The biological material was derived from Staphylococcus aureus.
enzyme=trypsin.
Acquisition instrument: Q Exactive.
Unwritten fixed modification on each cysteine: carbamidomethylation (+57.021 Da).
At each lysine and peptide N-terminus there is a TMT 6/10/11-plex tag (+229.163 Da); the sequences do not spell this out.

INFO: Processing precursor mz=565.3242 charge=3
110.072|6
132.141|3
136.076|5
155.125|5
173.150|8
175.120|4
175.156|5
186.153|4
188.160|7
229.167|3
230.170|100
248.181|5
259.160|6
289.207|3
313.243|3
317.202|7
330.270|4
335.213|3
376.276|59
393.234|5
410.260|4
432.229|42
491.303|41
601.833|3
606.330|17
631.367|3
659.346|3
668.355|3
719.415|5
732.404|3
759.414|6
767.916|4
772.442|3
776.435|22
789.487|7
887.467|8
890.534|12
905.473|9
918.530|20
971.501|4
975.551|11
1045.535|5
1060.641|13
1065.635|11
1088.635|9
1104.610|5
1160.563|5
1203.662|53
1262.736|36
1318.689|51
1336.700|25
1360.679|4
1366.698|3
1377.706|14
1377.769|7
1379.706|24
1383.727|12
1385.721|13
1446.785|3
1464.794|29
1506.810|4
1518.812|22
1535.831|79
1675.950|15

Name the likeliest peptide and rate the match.
SDKEGLDDK [secure, 99%]

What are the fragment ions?
| m/z | ion |
|---|---|
| 230.170 | whole tag |
| 289.207 | a1 |
| 317.202 | b1 |
| 376.276 | y1 |
| 432.229 | b2 |
| 491.303 | y2 |
| 606.330 | y3 |
| 719.415 | y4 |
| 759.414 | y5-NH3 |
| 776.435 | y5 |
| 789.487 | b3 |
| 887.467 | y6-H2O |
| 890.534 | a4 |
| 905.473 | y6 |
| 918.530 | b4 |
| 975.551 | b5 |
| 1060.641 | a6 |
| 1088.635 | b6 |
| 1203.662 | b7 |
| 1262.736 | y7 |
| 1318.689 | b8 |
| 1377.769 | y8 |

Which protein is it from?
Foldase protein PrsA (prsA, P60747), residues 156 to 164.

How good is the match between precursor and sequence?
The calculated m/z equals 565.3240; accordingly, the error equals +0.3 ppm.

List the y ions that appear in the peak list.
y1, y2, y3, y4, y5, y6, y7 and y8.